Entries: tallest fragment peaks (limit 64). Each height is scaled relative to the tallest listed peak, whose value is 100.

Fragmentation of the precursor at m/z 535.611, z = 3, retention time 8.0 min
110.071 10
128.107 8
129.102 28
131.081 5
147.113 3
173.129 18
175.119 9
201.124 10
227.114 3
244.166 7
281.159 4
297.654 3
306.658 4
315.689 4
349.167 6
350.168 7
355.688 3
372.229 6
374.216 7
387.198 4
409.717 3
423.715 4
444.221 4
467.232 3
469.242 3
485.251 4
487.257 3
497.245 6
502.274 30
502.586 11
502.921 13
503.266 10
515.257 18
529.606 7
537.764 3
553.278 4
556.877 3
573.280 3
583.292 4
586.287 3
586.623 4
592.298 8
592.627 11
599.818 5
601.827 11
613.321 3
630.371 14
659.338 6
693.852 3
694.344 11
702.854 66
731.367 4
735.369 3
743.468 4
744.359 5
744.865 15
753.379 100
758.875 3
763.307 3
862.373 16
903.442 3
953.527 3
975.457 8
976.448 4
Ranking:
1) VTSDRC(pam)ELKQQAR (prob. 0.70)
2) anything else (prob. 0.30)
Measured neutral mass: 1603.811 Da
Ion assignments:
110.071 10 unknown
128.107 8 unknown
129.102 28 unknown
131.081 5 unknown
147.113 3 unknown
173.129 18 a2
175.119 9 y1
201.124 10 b2
227.114 3 unknown
244.166 7 unknown
281.159 4 unknown
297.654 3 unknown
306.658 4 unknown
315.689 4 y5++
349.167 6 unknown
350.168 7 unknown
355.688 3 unknown
372.229 6 y6++
374.216 7 y3
387.198 4 unknown
409.717 3 unknown
423.715 4 unknown
444.221 4 unknown
467.232 3 unknown
469.242 3 unknown
485.251 4 y4-NH3
487.257 3 unknown
497.245 6 unknown
502.274 30 y4
502.586 11 y12+++
502.921 13 y12+++ isotope
503.266 10 unknown
515.257 18 y8-NH3++
529.606 7 precursor-H2O+++
537.764 3 unknown
553.278 4 unknown
556.877 3 unknown
573.280 3 internal-RC(pam)EL
583.292 4 unknown
586.287 3 unknown
586.623 4 unknown
592.298 8 unknown
592.627 11 unknown
599.818 5 unknown
601.827 11 y9++
613.321 3 unknown
630.371 14 y5
659.338 6 y10++
693.852 3 y11-H2O++
694.344 11 y11-NH3++
702.854 66 y11++
731.367 4 unknown
735.369 3 unknown
743.468 4 unknown
744.359 5 unknown
744.865 15 y12-NH3++
753.379 100 y12++
758.875 3 unknown
763.307 3 unknown
862.373 16 b7
903.442 3 unknown
953.527 3 unknown
975.457 8 b8
976.448 4 unknown

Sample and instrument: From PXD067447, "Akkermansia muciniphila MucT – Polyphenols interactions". Source species: Akkermansia muciniphila ATCC BAA-835. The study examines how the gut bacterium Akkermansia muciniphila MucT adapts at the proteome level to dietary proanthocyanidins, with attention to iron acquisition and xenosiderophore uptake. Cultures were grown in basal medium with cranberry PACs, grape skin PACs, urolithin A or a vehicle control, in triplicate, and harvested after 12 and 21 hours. Recorded for this sample: strain: MucT (ATCC BAA-835); material: cells; medium: basal medium; treatment: vehicle control; time: 21 h. The proteins were cleaved with trypsin. The fragmentation method was HCD, and the measurements were made on Orbitrap Exploris 480.